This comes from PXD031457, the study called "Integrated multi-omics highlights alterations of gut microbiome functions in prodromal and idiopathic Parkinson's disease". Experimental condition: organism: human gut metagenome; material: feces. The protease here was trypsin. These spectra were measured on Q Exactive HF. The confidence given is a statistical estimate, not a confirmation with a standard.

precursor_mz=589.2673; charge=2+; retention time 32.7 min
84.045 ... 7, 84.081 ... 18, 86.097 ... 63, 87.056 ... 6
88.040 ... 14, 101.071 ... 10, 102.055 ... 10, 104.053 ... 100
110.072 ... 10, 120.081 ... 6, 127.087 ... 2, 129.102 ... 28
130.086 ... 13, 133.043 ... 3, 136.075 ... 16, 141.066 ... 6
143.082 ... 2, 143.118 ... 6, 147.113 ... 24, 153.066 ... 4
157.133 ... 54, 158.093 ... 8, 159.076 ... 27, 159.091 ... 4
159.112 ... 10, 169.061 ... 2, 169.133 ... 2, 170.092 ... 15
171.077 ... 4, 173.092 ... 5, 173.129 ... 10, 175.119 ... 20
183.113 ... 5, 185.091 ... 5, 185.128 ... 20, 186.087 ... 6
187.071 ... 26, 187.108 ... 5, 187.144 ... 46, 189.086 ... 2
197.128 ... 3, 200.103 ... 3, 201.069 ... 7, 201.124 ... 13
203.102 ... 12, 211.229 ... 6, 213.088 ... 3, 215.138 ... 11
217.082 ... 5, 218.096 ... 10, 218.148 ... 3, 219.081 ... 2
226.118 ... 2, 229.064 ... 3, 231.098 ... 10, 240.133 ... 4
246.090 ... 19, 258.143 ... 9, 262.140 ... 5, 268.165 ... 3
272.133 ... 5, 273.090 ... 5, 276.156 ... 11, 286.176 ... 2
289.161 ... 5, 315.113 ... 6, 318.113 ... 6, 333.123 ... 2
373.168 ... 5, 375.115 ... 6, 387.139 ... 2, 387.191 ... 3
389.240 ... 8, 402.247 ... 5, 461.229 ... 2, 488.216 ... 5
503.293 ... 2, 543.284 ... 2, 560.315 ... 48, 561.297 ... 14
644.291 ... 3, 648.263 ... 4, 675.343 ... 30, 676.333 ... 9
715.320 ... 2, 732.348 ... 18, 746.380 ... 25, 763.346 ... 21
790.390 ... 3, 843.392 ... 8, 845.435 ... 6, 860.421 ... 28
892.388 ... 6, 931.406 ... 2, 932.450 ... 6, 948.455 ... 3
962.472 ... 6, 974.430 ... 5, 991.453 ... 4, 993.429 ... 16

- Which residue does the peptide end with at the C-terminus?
  Arginine [R].

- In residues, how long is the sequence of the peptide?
  It has 11 residues.

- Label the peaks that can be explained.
  175.12 [y1+ +R]; 289.16 [y2+ +N]; 402.25 [y3+ +I]; 503.29 [y4+ +T]; 560.32 [y5+ +G]; 675.34 [y6+ +D]; 746.38 [y7+ +A]; 860.42 [y8+ +N]; 991.45 [y9+ +M]; 187.07 [b2+ +DA]; 318.11 [b3+ +M]; 158.09 [y1-NH3+]; 272.13 [y2-NH3+]; 543.28 [y5-NH3+]; 843.39 [y8-NH3+]; 974.43 [y9-NH3+]; 169.06 [b2-H2O+]; 88.04 [a1+]; 159.08 [a2+]; 86.10 [imm. L/I]; 87.06 [imm. N]; 104.05 [imm. M]

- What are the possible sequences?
  DAMNADGTINR
Estimated confidence: 99%

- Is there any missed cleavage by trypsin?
  No, none.